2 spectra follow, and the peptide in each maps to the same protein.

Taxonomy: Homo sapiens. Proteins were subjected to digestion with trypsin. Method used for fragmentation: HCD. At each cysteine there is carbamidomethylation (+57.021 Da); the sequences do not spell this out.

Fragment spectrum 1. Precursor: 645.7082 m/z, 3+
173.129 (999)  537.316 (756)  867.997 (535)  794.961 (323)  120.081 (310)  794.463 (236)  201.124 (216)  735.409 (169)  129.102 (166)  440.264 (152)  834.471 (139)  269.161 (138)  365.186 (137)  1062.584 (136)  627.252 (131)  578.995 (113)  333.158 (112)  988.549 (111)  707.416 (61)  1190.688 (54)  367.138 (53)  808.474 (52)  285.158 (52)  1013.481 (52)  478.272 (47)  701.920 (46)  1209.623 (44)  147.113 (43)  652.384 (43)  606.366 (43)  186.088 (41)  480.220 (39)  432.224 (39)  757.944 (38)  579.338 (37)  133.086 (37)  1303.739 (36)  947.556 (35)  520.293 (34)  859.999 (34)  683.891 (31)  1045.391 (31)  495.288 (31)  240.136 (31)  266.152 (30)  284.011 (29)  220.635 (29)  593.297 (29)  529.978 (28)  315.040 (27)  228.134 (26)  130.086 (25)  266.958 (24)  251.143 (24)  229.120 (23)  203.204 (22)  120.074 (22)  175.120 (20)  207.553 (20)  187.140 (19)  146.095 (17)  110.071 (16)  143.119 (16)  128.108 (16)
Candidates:
1) SLFGQVLKDIVEKISMK [confident]
What each peak is: y1 at 147.11, y3 at 365.19, y4 at 478.27, y5 at 606.37, y6 at 735.41, y7 at 834.47, y8 at 947.56, y9 at 1062.58, y10 at 1190.69, y11^2 at 652.38, y12^2 at 701.92, y14^2 at 794.46, y14^3 at 529.98, y15^2 at 868.00, b2 at 201.12, b9 at 988.55, y1-H2O at 129.10, y1-NH3 at 130.09, a2 at 173.13, internal GQ at 186.09, internal QV at 228.13, internal DI at 229.12, internal GQV at 285.16, internal FGQ at 333.16, internal FGQV at 432.22, immonium F at 120.08, y14^2 M+1 at 794.96

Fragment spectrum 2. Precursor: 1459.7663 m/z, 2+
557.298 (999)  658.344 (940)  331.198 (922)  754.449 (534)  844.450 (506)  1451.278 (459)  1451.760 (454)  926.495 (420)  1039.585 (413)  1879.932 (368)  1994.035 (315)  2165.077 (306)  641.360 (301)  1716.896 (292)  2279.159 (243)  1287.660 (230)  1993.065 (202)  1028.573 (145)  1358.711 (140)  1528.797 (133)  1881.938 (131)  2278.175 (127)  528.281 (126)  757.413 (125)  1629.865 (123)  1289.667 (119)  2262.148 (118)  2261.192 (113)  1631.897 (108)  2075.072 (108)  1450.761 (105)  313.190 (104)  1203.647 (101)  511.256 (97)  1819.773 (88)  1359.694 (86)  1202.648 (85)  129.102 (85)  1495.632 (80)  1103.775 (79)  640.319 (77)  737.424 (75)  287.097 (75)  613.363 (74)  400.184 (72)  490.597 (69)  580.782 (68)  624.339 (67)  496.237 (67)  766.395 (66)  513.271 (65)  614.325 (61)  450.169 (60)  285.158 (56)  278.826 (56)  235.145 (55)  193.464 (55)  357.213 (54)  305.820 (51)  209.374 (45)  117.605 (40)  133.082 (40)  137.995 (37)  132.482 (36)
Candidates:
1) IKDNGIIGDIYSTGLAMQALSVTPEPSK [confident]
What each peak is: y3 at 331.20, y5 at 557.30, y6 at 658.34, y7 at 757.41, y8 at 844.45, y10 at 1028.57, y12 at 1287.66, y13 at 1358.71, y15 at 1528.80, y16 at 1629.87, y17 at 1716.90, y18 at 1879.93, y19 at 1993.07, y21 at 2165.08, y22 at 2278.18, b3 at 357.21, b5 at 528.28, b6 at 641.36, b7 at 754.45, b9 at 926.50, b10 at 1039.59, b11 at 1202.65, b12 at 1289.67, b20 at 2075.07, b22 at 2261.19, y1-H2O at 129.10, y3-H2O at 313.19, y6-H2O at 640.32, b5-NH3 at 511.26, b6-NH3 at 624.34, b7-NH3 at 737.42, p-H2O^2 at 1450.76, p-NH3^2 at 1451.28, internal NGI at 285.16, internal DNGI at 400.18, b11 M+1 at 1203.65, y22 M+1 at 2279.16

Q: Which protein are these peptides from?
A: Cobalamin binding intrinsic factor (CBLIF, P27352).

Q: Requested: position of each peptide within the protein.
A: SLFGQVLKDIVEKISMK (197-213), IKDNGIIGDIYSTGLAMQALSVTPEPSK (214-241).

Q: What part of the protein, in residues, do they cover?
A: Coverage 11% (45/417 residues).